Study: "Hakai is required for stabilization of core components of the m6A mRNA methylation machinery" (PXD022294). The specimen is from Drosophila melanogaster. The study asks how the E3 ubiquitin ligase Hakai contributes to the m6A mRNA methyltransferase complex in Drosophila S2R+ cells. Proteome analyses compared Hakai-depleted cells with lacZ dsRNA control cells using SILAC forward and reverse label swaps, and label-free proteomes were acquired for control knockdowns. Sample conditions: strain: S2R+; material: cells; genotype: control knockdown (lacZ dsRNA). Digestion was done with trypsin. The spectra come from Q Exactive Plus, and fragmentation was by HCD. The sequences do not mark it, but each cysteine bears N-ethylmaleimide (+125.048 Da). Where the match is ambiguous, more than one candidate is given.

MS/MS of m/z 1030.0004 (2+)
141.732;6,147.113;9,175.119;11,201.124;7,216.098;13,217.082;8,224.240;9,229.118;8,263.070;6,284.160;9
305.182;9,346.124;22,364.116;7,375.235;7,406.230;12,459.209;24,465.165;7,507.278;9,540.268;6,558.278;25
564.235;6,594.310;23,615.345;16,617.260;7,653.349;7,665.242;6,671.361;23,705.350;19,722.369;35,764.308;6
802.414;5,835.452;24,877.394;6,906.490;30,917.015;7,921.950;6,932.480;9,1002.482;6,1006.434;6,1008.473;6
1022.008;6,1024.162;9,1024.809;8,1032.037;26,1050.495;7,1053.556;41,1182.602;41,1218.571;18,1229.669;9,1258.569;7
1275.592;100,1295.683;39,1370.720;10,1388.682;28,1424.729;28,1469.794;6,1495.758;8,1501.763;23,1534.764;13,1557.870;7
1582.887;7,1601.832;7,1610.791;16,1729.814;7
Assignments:
ion	m/z
y1	147.113
b2	201.124
int. QS	216.098
int. M[Oxidation]D	263.070
b3-H2O	284.160
y3	305.182
int. TM[Oxidation]D	364.116
y4	406.230
int. TTM[Oxidation]D	465.165
y5	507.278
b5	564.235
y6	594.310
b6-H2O	617.260
y7	722.369
b7	764.308
y8	835.452
b8	877.394
y9	906.490
b9	1006.434
y10	1053.556
y11	1182.602
y12	1295.683
y13	1424.729
y14	1495.758
y15	1610.791
Putative peptide: VTTM[Oxidation]DAELEFAIQSTTTGK (confidence 0.99)
PTMs: oxidation on M4
Precursor mass error: +1.7 ppm
Matched intensity: 43%
Cleavages seen: 15 of 18
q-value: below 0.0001
Observed mass: 2057.986 Da